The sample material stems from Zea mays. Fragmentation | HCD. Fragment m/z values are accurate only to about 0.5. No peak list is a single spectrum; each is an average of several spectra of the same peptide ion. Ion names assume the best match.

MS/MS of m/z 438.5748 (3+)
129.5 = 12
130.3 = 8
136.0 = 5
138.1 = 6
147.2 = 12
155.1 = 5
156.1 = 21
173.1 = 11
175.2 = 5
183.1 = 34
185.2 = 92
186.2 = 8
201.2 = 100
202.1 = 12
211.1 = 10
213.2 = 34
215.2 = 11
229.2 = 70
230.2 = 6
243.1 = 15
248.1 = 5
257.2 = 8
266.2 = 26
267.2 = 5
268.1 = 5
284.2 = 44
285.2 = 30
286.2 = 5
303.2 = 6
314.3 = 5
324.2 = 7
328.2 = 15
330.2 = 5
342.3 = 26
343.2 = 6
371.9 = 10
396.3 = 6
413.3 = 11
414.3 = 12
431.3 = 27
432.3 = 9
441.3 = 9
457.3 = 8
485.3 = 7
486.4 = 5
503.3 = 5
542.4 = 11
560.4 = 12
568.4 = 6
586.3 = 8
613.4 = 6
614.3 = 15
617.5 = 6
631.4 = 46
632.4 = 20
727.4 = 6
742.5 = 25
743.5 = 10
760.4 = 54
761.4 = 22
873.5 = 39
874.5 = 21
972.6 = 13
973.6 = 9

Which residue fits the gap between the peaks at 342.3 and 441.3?
That is a gap of 99.0, so it matches valine (V) (residue mass 99.1).

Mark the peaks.
147.2 is y1, 185.2 is a2, 213.2 is b2, 266.2 is y2-H2O, 284.2 is y2, 314.3 is a3, 324.2 is b3-H2O, 342.3 is b3, 371.9 is y6-H2O 2+, 413.3 is y3-H2O, 414.3 is y3-NH3, 431.3 is y3, 432.3 is y3 isotope, 441.3 is b4, 542.4 is y9-H2O 2+ or y4-H2O, 560.4 is y4, 613.4 is y5-H2O, 614.3 is y5-NH3, 631.4 is y5, 632.4 is y5 isotope, 742.5 is y6-H2O, 743.5 is y6-H2O isotope, 760.4 is y6, 761.4 is y6 isotope, 873.5 is y7, 874.5 is y7 isotope, 972.6 is y8, 973.6 is y8 isotope

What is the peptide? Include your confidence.
1. IVEVIEAEFHK [confident]

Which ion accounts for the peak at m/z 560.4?
m/z 560.4: y4, the last 4 residues (EFHK), charge 1+.